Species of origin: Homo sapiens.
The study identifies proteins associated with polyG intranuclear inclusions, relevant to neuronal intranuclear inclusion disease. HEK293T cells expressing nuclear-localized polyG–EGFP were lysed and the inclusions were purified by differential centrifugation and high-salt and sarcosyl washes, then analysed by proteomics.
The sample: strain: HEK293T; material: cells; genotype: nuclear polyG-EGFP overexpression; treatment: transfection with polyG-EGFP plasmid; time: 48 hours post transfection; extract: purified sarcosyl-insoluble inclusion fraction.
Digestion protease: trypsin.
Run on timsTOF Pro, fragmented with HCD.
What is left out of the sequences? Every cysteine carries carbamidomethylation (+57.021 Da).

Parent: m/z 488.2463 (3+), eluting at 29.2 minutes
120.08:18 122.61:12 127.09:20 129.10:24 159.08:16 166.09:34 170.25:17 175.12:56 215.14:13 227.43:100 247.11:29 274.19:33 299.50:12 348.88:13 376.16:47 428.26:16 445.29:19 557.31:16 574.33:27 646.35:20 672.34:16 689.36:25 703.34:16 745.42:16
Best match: VM[+15.9949]EIVDADEK[+43.0058]VR - 90%
PTMs: oxidation on M2 and carbamylation on K10 | Chemical formula: C60H103N17O23S | Monoisotopic mass: 1461.7133 Da | Precursor mass error: +2.5 ppm | Bond coverage: 8 of 11 | Taxon: Homo sapiens | Measured neutral mass: 1461.717 Da | Order taken from the database: V1-M2, I4-D6
Peak identities: 175.12 is y1+, 247.11 is b2+, 274.19 is y2+, 376.16 is b3+, 428.26 is y3-NH3+, 445.29 is y3+, 557.31 is y4-NH3+, 574.33 is y4+, 672.34 is y5-NH3+, 689.36 is y5+, 703.34 is b6+